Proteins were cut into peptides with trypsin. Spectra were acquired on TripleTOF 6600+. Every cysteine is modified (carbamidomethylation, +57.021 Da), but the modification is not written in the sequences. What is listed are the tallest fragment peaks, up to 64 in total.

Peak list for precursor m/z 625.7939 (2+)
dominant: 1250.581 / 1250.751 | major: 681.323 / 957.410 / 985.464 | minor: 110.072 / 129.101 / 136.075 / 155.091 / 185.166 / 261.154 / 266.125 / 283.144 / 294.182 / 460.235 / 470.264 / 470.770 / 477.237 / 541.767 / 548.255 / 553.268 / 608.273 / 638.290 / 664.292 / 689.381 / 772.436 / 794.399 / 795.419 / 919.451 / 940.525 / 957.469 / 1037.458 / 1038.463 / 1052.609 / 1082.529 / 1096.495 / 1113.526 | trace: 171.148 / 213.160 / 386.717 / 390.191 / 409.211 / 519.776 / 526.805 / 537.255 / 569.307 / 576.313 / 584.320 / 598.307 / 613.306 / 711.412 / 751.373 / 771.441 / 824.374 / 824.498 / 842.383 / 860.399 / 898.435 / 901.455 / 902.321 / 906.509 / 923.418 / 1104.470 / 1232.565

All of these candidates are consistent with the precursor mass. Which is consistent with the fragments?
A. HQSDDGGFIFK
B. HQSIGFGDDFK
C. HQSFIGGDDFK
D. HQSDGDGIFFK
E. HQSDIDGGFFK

Candidate C.

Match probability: 0.99
Assignments:
imm(H) 110.072
y1-18 129.101
b2 266.125
y2 294.182
y3 409.211
y10-18^2 548.255
b5 613.306
y6 638.290
y7 751.373
b8-18 824.374
b8 842.383
y8 898.435
b9 957.410
y9 985.464
y10-17 1096.495
b10 1104.470
y10 1113.526
precursor 1250.581